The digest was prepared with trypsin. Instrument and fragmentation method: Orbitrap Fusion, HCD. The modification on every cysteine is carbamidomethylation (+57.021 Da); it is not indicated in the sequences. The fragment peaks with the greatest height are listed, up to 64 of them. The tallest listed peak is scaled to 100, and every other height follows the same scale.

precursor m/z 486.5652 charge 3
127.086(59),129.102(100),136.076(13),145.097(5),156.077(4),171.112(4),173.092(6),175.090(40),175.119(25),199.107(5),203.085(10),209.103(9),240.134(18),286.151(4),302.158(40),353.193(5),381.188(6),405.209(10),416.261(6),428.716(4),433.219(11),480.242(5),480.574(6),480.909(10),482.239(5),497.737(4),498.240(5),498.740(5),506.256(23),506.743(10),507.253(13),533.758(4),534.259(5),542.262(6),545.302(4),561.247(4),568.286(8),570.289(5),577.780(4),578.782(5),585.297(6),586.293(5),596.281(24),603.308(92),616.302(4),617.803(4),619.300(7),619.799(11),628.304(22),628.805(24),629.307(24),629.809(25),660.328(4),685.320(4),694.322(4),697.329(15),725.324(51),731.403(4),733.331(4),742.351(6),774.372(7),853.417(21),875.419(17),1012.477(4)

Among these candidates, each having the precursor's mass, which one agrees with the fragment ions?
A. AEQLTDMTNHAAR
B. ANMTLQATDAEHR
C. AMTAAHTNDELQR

Candidate C, AMTAAHTNDELQR.

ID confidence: very strong, 99%
Peak annotations:
a2 175.090
y1 175.119
b2 203.085
y2-NH3 286.151
int. TAAH 381.188
y3 416.261
y8-H2O++ 497.737
y8-H2O++ iso1 498.240
y8-H2O++ iso2 498.740
y8++ 506.743
y9++ 542.262
y4 545.302
y10++ 577.780
y11-H2O++ 619.300
y11++ 628.304
y11++ iso1 628.805
y11++ iso2 629.307
y11++ iso3 629.809
y5 660.328
y6 774.372
y7 875.419
y8 1012.477